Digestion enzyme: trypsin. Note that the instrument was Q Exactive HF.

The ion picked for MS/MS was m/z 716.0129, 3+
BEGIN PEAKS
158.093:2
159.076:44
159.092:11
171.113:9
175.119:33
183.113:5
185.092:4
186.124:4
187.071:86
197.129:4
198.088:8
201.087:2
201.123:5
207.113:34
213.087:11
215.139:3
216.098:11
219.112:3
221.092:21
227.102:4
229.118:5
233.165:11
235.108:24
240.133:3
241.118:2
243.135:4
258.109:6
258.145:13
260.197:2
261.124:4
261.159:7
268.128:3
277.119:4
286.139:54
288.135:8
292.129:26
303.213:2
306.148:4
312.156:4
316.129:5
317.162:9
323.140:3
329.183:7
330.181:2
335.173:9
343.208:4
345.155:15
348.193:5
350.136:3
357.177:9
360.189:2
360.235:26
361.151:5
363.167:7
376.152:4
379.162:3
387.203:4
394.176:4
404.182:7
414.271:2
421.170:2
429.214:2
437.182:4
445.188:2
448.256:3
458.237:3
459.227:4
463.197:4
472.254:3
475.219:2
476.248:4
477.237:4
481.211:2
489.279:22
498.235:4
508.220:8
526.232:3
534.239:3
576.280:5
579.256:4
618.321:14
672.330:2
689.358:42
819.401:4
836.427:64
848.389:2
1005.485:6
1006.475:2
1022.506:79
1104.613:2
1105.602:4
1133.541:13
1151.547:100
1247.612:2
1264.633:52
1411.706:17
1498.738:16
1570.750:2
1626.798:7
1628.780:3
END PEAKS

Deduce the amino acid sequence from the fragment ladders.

Neutral mass 2145.017 Da (precursor m/z 716.0129, 3+).

y series (read from the C-terminus; start 19.018, water plus a proton):
y1 175.119: +156.101 = R
y2 303.213: +128.094 = K
y3 360.235: +57.022 = G
y4 489.279: +129.044 = E
y5 618.321: +129.042 = E
y6 689.358: +71.037 = A
y7 836.427: +147.069 = F
y8 1022.506: +186.079 = W
y9 1151.547: +129.041 = E
y10 1264.633: +113.086 = L/I
y11 1411.706: +147.073 = F
y12 1498.738: +87.032 = S
y 1626.798: +128.060 = a gap, perhaps Q, or A + G
From: last y ion; to: whole peptide (MH+); difference: 519.23 = a gap, left open

b series, reading in from the N-terminus, initial value a proton (1.007):
b 187.071: +186.064 = a gap, perhaps W, or A + D, or E + G
b 286.139: +99.068 = V
b 357.177: +71.038 = A

From b 357.177, y 1626.798 and the neutral mass: 163.06 = Y

From these steps alone: {186.064}VAY{128.060}SFLEWFAEEGKR. Read L as L or I.

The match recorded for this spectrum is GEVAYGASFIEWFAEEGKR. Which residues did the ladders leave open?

186.064 Da is GE, whose residues add up to 186.064.
128.060 Da is GA, whose residues add up to 128.059.
Its calculated mass is 2145.017 Da, and the precursor gives 2145.017.

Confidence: 99%
Fragment ions: y1-NH3 at 158.09; a2 at 159.08; immonium W at 159.09; internal VA at 171.11; y1 at 175.12; internal GK at 186.12; b2 at 187.07; internal GAS-H2O at 198.09; internal AE at 201.09; internal EV-CO at 201.12; internal AY-CO at 207.11; internal IE-CO at 215.14; internal GAS at 216.10; internal FA at 219.11; internal YG at 221.09; internal EV at 229.12; internal FI-CO at 233.17; internal AY at 235.11; internal IE at 243.14; a3 at 258.15; internal FI at 261.16; b3-H2O at 268.13; b3 at 286.14; internal EW-CO at 288.14; internal AYG at 292.13; y2 at 303.21; internal ASF at 306.15; internal EW at 316.13; a4 at 329.18; internal SFI-H2O at 330.18; y3-NH3 at 343.21; internal SFI at 348.19; b4 at 357.18; y3 at 360.24; internal AYGA at 363.17; internal YGAS at 379.16; internal IEW at 429.21; internal EWF-H2O at 445.19; internal EWF at 463.20; y4-NH3 at 472.25; internal SFIE at 477.24; y4 at 489.28; internal EWFA at 534.24; y9++ at 576.28; y5 at 618.32; y6-NH3 at 672.33; y6 at 689.36; y7-NH3 at 819.40; y7 at 836.43; y8-NH3 at 1005.49; y8 at 1022.51; y9-H2O at 1133.54; y9 at 1151.55; y10-NH3 at 1247.61; y10 at 1264.63; y11 at 1411.71; y12 at 1498.74; y14 at 1626.80